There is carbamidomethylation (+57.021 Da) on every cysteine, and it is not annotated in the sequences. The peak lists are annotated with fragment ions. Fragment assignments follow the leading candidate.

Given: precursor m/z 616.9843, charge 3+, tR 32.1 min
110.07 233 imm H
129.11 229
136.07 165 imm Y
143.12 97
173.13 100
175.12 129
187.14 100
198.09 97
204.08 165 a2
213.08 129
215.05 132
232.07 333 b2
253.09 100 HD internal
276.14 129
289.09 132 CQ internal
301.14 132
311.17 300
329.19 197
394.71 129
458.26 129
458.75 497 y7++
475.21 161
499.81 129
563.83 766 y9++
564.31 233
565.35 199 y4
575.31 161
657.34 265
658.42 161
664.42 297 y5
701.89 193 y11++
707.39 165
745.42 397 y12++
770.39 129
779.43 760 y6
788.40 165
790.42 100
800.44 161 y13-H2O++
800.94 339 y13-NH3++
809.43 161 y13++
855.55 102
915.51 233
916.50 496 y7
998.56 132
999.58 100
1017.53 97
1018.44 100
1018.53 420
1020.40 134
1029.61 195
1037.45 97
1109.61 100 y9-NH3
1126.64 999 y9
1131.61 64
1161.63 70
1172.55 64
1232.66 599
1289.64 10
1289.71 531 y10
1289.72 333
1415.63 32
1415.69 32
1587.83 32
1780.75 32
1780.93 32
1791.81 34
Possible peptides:
- ACQSIYPLHDVYVRK, probability 0.99
Mods: only the fixed ones
Elemental formula: C83H129N23O23S
Error: -2.3 ppm
Observed mass: 1847.931 Da
Residues the ladder does not order: A1-C2, P7-L8, Y12-K15

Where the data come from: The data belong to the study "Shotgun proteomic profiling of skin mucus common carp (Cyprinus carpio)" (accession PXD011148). Taxonomy: Cyprinus carpio. Sample conditions: material: skin mucus; treatment: Ichthyophthirius multifiliis exposure by cohabitation; time: 9 days post-exposure; group: exposed 9 days. The proteins had been digested by trypsin. Spectrometer: TripleTOF 5600.